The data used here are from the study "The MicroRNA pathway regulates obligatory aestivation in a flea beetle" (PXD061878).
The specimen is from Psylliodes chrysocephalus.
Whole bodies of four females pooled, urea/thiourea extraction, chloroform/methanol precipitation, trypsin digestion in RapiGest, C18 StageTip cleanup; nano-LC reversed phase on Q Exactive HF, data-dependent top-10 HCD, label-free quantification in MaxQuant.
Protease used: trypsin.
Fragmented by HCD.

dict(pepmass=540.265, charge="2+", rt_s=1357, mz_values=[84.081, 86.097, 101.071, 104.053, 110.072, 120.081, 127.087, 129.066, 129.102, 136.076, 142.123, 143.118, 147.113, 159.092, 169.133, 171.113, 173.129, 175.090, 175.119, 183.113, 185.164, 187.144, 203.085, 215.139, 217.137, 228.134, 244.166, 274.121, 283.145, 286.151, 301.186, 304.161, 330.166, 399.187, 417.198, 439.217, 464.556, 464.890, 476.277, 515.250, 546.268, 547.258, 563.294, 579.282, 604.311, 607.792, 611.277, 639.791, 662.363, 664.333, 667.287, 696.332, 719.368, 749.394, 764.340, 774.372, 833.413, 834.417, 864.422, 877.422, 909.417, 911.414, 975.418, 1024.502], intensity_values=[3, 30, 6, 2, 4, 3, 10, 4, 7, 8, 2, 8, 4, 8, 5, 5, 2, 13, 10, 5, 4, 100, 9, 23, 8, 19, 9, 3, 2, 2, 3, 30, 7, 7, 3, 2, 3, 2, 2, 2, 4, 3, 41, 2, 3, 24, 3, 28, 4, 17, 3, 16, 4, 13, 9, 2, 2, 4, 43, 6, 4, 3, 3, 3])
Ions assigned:
Imm-K-NH3	84.081
Imm-L/I	86.097
y1-H2O	129.102
a2	143.118
y1	147.113
b2	171.113
y5	667.287
y7	909.417
Interpretation: AVLEVC[Carbamidomethyl]TC[Carbamidomethyl]K [85%]; another sequence or form [15%]
Modified residues: carbamidomethylation on C6 and carbamidomethylation on C8; Formula: C44H78N12O15S2; Calculated mass: 1078.5151 Da; Explained intensity: 10%; Bond coverage: 3 of 8; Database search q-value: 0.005; Precursor neutral mass: 1078.515 Da; Order taken from the database: A1-V2, L3-E4, V5-C8
Probably co-isolated: TIDSVPYQR/2 at m/z 539.78, with y1 175.119, b2 215.139, b3 330.166, b4 417.198, y4 563.294, y5 662.363, y6 749.394, y7 864.422